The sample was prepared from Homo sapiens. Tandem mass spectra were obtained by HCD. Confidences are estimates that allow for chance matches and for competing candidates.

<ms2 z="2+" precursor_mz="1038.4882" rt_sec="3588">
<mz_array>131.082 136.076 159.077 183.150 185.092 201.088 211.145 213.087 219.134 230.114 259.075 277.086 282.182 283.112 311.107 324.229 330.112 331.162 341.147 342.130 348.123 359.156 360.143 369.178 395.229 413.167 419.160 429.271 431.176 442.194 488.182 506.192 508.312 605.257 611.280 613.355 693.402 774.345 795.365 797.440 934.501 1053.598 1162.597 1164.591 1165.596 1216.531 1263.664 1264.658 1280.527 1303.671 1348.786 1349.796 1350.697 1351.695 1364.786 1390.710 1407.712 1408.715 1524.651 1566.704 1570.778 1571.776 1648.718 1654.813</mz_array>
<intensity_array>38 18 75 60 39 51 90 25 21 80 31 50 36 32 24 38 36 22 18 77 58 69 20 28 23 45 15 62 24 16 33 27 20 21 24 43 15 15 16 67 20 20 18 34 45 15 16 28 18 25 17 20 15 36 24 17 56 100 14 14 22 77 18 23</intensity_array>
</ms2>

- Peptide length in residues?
  Its length is 20 residues.

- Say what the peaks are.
  b3+ at 230.11, b2+ at 159.08, b4+ at 359.16, y8+ at 797.44, y4+ at 429.27, int(AEM[Oxidation]) at 348.12, y14+ at 1407.71, y11+ iso1 at 1165.60, y6+ at 613.36, int(PLL) at 324.23, a2+ at 131.08, int(AEM[Oxidation]-H2O) at 330.11, y11+ at 1164.59, b5-H2O+ at 488.18, int(PSPS) at 369.18, b5+ at 506.19, int(PSPL) at 395.23, a4+ at 331.16, y15+ at 1570.78, y2+ at 219.13, b6-CH4SO+ at 605.26, y9+ at 934.50, int(PSPLL) at 508.31, b4-H2O+ at 341.15, imm Y at 136.08, b5-CH4SO+ at 442.19, y12+ at 1263.66, y13+ at 1350.70, int(AAEM[Oxidation]) at 419.16

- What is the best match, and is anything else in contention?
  {"SAAEM[Oxidation]YGSVTEHPSPSPLLS": "very high, 99%"}

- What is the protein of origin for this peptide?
  Heterogeneous nuclear ribonucleoproteins C1/C2 (HNRNPC, P07910), residues 100 to 119.

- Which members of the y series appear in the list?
  y2, y4, y6, y8, y9, y11, y12, y13, y14 and y15.

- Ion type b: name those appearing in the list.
  b2, b3, b4 and b5.

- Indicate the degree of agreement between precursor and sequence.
  Calculation gives m/z 1038.4831, hence an error of +4.9 ppm.